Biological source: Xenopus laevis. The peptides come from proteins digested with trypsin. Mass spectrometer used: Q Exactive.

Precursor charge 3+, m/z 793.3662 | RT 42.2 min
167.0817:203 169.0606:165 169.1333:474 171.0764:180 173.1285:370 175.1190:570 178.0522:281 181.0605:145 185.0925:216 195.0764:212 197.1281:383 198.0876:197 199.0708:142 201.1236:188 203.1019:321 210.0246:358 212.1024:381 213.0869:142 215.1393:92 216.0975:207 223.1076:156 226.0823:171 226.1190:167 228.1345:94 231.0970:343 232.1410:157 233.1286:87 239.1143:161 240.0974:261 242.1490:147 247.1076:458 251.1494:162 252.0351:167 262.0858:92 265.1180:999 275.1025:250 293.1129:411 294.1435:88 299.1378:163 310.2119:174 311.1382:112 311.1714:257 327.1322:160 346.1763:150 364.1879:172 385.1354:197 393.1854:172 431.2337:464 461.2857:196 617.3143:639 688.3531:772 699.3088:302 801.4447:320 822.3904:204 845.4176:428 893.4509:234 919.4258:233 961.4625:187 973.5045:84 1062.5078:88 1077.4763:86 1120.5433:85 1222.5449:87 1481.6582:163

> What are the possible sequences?
1) EYVPSAHLSATC[Carbamidomethyl]TC[Carbamidomethyl]LAWAQGR, 0.90

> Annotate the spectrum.
- a2, 265.1180
- y6, 688.3531
- y5, 617.3143
- y1, 175.1190
- y4, 431.2337
- b2, 293.1129
- y7, 801.4447
- b2-H2O, 275.1025
- y8, 961.4625
- int PSAH, 393.1854
- a3, 364.1879
- y13, 1481.6582
- y2, 232.1410
- y9, 1062.5078
- y10, 1222.5449